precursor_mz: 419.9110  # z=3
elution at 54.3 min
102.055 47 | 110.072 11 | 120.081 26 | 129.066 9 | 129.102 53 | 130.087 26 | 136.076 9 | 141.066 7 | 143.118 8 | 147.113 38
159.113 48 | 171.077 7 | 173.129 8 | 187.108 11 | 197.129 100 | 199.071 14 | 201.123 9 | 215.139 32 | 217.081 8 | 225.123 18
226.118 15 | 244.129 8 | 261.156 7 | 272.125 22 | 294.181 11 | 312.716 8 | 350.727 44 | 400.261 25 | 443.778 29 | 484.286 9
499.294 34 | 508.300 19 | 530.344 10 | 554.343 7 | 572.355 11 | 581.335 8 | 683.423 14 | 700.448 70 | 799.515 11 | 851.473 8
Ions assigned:
* 147.11 = y1+ +K
* 261.16 = y2+ +N
* 530.34 = y4+ +RL
* 700.45 = y6+ +GI
* 350.73 = y6++
* 799.52 = y7+ +V
* 400.26 = y7++
* 443.78 = y8++ +S
* 508.30 = y9++ +E
* 499.29 = b9++
* 129.10 = y1-H2O+
* 130.09 = y1-NH3+
* 244.13 = y2-NH3+
* 683.42 = y6-NH3+
* 225.12 = b2-H2O+
* 102.06 = a1+
* 215.14 = a2+
* 159.11 = internal SV-CO
* 187.11 = internal SV
* 199.07 = internal ES-H2O
* 217.08 = internal ES
Best candidate: ELESVGIRLNK
Confidence: confident
PTMs: none | Theoretical neutral mass: 1256.7089 Da | Bonds covered: 7 of 10 | Source protein: Developmentally-regulated GTP-binding protein 2 (Drg2, Q9QXB9) | Species: Mus musculus | Order not shown by the fragments: E1-L2, G6-I7, R8-L9

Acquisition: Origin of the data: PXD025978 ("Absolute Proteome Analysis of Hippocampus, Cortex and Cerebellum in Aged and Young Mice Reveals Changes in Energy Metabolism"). This sample is of Mus musculus origin. Experimental condition: strain: C57BL/10J; extract: SDS lysate, MED FASP LysC and trypsin digest. Protease: trypsin. Instrument: Q Exactive HF; fragmentation: HCD.